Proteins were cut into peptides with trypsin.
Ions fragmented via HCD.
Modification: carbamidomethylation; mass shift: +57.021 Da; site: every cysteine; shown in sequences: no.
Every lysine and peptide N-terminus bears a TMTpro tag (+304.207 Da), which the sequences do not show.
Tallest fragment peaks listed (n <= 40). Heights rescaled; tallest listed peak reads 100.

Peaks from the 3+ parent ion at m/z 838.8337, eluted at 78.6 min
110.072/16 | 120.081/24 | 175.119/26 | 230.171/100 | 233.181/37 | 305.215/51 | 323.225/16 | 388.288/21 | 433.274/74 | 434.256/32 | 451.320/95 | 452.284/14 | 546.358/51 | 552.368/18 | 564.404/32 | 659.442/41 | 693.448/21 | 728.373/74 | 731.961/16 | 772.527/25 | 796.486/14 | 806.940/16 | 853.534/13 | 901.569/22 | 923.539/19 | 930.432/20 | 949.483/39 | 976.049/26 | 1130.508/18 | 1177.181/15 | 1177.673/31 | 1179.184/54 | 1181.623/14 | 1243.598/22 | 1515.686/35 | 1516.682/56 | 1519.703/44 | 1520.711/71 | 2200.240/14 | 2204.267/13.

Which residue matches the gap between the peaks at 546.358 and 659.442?
A residue mass of 113.084, that of leucine or isoleucine (L/I), matches the observed gap of 113.084.

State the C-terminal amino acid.
Residue: lysine (K).

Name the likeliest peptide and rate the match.
QIILEKEETEELK, probability 99%

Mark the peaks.
* 305.215 = intact tag
* 433.274 = b1
* 451.320 = y1
* 546.358 = b2
* 564.404 = y2
* 659.442 = b3
* 693.448 = y3
* 731.961 = b7²⁺
* 772.527 = b4
* 796.486 = b8²⁺
* 901.569 = b5
* 923.539 = y5
* 976.049 = b11²⁺
* 1181.623 = y7
Probably co-isolated: ELAESDFASTFR/2 at m/z 838.93, with y1 175.119, y6 728.373, y8 930.432, b6 949.483, y10 1130.508, y11 1243.598